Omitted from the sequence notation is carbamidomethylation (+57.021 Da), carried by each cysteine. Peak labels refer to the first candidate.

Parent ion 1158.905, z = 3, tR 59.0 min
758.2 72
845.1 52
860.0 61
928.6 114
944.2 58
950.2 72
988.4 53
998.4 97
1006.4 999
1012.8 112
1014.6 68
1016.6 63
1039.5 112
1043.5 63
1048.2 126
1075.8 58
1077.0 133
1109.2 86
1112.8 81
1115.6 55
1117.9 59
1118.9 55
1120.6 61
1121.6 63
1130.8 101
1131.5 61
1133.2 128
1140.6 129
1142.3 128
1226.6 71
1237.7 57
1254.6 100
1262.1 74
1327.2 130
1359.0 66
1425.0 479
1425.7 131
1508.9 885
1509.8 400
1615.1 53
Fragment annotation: y11 (1130.8), y18^2 (928.6), y20^2 (1012.8), y21^2 (1048.2), y22^2 (1112.8), y24^2 (1226.6), y25^2 (1262.1), y28^2 (1425.0), y28^3 (950.2), y30^2 (1508.9), y30^3 (1006.4), b26^2 (1359.0)
Sequence: TEEVPAPVEAEVEAPAPVEVEATKEDAPAAAETK
Est. probability: 90%
Competing matches: none
Mods: none
Monoisotopic mass: 3473.6937 Da
Explained intensity: 55%
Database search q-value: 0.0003
Neutral mass: 3473.693 Da
Residues whose order the peaks leave open: T1-V4, P5-A6, P7-E9, E11-V12, P15-A16, P17-T23, K24-D26, A27-K34

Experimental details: Digestion: trypsin. These are CID spectra. Fragment masses are of low resolution, good to about 0.5 m/z.